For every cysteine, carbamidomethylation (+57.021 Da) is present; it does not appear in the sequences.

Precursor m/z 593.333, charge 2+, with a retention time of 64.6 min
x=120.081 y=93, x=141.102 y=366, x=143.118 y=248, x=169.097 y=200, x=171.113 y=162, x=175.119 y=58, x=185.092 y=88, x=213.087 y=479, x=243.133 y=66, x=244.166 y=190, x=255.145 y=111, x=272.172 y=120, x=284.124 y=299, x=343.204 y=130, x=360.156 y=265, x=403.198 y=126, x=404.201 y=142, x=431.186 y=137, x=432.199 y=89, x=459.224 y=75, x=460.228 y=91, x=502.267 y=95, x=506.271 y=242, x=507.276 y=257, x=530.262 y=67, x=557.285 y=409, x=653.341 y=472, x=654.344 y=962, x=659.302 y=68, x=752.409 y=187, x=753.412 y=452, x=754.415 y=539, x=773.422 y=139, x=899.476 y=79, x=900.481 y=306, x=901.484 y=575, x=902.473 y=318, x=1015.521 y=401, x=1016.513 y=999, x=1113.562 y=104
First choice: AVIEDMLAVPK (very likely)
Intensity explained: 11%; Backbone bonds with an ion: 5 of 10; Source protein: Growth arrest-specific protein 1 (Gas1, Q01721); Species: Mus musculus; Precursor neutral mass: 1184.651 Da
Peak annotations: 244.166 (y2 +PK); 773.422 (y7); 902.473 (y8 +E); 171.113 (b2 +AV); 659.302 (b6); 143.118 (a2)
Probable co-eluting peptide: APDFVFYAPR [z=2] - 169.097 (b2); 175.119 (y1); 272.172 (y2); 284.124 (b3); 506.271 (y4); 530.262 (b5); 653.341 (y5); 752.409 (y6); 899.476 (y7)

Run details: organism=Mus musculus. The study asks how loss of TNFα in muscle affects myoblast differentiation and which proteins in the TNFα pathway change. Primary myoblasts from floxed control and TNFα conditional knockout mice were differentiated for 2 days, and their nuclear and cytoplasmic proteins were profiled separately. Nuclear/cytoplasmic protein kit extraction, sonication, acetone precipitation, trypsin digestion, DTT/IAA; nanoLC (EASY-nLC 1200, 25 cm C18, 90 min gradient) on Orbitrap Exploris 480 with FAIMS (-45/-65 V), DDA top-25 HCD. The sample: material: primary myoblasts; genotype: floxed control (Tnf flox); time: 2 days differentiation; extract: nuclear protein fraction. Cleaved with trypsin. Instrument = Orbitrap Exploris 480; fragmentation = HCD.